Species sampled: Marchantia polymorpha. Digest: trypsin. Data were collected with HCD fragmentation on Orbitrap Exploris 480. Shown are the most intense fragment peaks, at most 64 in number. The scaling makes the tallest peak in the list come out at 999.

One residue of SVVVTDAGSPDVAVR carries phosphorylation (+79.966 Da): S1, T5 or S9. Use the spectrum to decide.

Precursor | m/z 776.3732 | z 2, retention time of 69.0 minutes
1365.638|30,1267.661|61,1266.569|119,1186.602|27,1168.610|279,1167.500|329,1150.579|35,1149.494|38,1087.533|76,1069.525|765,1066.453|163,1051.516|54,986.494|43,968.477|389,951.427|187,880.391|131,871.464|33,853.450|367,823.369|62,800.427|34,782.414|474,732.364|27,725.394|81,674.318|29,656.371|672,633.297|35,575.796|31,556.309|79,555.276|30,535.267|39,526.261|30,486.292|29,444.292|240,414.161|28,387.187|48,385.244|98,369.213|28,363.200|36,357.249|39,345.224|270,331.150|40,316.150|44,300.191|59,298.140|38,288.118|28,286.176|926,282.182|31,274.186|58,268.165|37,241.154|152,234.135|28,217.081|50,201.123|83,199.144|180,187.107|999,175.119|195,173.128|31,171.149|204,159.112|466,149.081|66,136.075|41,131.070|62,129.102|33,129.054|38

The site is S9, that is, SVVVTDAGS(+79.97)PDVAVR. Fits S9, not T5: y8 at 880.391, y9 at 951.427 and y10 at 1066.453. S9 fits b2 at 187.107, b3 at 286.176 and y11 at 1167.500; the alternative, S1, fails to.

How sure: 99%
Assigned peaks:
159.112	a2
171.149	VV-CO internal
173.128	VT-CO internal
175.119	y1
187.107	b2
199.144	VV internal
201.123	VT internal
217.081	TD internal
268.165	b3-H2O
274.186	y2
282.182	VVT-H2O internal
286.176	b3
288.118	TDA internal
298.140	VTD-H2O internal
300.191	VVT internal
316.150	VTD internal
345.224	y3
357.249	a4
363.200	y7-H3PO4++
385.244	b4
387.187	VTDA internal
444.292	y4
486.292	b5
535.267	y11-H3PO4++
656.371	y6
674.318	y13-H2O++
725.394	y7-H3PO4
782.414	y8-H3PO4
823.369	y7
853.450	y9-H3PO4
880.391	y8
951.427	y9
968.477	y10-H3PO4
1066.453	y10
1069.525	y11-H3PO4
1149.494	y11-H2O
1167.500	y11
1266.569	y12
1267.661	y13-H3PO4
1365.638	y13